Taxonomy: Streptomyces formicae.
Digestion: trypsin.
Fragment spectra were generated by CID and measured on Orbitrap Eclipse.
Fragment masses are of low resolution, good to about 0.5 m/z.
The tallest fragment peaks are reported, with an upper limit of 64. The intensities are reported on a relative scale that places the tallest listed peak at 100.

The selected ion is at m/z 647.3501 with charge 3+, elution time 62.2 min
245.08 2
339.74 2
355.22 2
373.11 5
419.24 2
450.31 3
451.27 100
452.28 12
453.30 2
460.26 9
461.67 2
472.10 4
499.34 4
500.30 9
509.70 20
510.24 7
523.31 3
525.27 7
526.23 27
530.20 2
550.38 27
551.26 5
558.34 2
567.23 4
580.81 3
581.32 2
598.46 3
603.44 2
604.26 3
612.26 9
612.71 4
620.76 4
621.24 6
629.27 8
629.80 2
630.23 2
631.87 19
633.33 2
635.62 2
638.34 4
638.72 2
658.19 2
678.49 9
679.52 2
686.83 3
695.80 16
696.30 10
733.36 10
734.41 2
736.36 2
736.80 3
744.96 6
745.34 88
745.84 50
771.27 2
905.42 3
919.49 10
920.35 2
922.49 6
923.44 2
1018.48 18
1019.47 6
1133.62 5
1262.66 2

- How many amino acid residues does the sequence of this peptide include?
  The peptide is 12 residues long.

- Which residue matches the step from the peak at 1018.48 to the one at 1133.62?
  Gap of 115.14 observed, consistent with residue mass 115.03 for aspartate (D).

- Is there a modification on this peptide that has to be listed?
  Reportable modification: yes; a TMTpro tag on the N-terminus and a TMTpro tag on K12.

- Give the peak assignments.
  451.27 -> y1 +K(tmtpro) | 550.38 -> y2 +V | 678.49 -> y3 +Q | 922.49 -> y5 +DE | 419.24 -> b1 +(tmtpro)-N | 733.36 -> b5 | 919.49 -> b6 +W | 460.26 -> b6++ | 1018.48 -> b7 +V | 509.70 -> b7++ | 1133.62 -> b8 +D | 567.23 -> b8++ | 1262.66 -> b9 +E | 631.87 -> b9++ | 695.80 -> b10++ +Q | 745.34 -> b11++ +V | 905.42 -> y5-NH3 | 686.83 -> b10-H2O++ | 736.36 -> b11-H2O++ | 452.28 -> y1 M+1 | 551.26 -> y2 M+1 | 679.52 -> y3 M+1 | 734.41 -> b5 M+1 | 920.35 -> b6 M+1 | 923.44 -> y5 M+1 | 1019.47 -> b7 M+1

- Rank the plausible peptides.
  (tmtpro)-NAGGEWVDEQVK(tmtpro)
Probability: 99%
Other contenders: nothing close

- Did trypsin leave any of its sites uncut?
  Zero.

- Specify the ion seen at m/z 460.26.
  Identity of m/z 460.26: b6++ - the first 6 residues (NAGGEW), charge 2+.

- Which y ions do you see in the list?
  y1, y2, y3 and y5.

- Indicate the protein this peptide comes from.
  ThiJ/PfpI family protein (KY5_6862c, A0A291QJ92), residues 137 to 148.